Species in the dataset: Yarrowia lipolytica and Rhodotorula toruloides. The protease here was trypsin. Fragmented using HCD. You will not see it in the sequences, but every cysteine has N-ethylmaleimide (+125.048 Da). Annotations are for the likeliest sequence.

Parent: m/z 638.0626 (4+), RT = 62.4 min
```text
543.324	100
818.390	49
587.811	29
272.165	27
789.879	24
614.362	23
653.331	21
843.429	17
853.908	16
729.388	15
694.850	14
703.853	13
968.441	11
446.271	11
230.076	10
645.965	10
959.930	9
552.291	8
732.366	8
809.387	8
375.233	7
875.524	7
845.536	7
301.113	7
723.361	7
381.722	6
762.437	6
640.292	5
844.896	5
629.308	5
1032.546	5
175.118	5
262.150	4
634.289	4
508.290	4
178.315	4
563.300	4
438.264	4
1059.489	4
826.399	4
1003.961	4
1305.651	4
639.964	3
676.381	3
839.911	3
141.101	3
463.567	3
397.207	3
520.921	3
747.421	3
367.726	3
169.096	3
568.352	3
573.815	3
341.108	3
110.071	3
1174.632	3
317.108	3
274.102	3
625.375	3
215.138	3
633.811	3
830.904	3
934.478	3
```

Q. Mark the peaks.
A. 175.118 (y1 +R); 262.150 (y2 +S); 375.233 (y3 +L); 446.271 (y4 +A); 543.324 (y5 +P); 272.165 (y5(2+)); 614.362 (y6 +A); 729.388 (y7 +D); 843.429 (y8 +N); 568.352 (b5); 625.375 (b6 +G); 762.437 (b7 +H); 381.722 (b7(2+)); 875.524 (b8 +L); 438.264 (b8(2+)); 552.291 (b9(2+) +C); 587.811 (b10(2+) +A); 1305.651 (b11 +M); 653.331 (b11(2+)); 703.853 (b12(2+) +T); 732.366 (b13(2+) +G); 789.879 (b14(2+) +D); 818.390 (b15(2+) +G); 853.908 (b16(2+) +A); 968.441 (b18(2+) +ND); 645.965 (b18(3+)); 1003.961 (b19(2+) +A); 826.399 (y8-17); 694.850 (b12-18(2+)); 723.361 (b13-18(2+)); 809.387 (b15-18(2+)); 844.896 (b16-18(2+)); 959.930 (b18-17(2+)); 633.811 (prec-17(4+)); 141.101 (internal AP-28); 169.096 (internal AP); 230.076 (internal ND); 274.102 (internal TGD); 301.113 (internal AND); 110.071 (imm H)

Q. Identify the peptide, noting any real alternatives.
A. RLQGLGHLCAMTGDGANDAPALSR (near certain, 99%)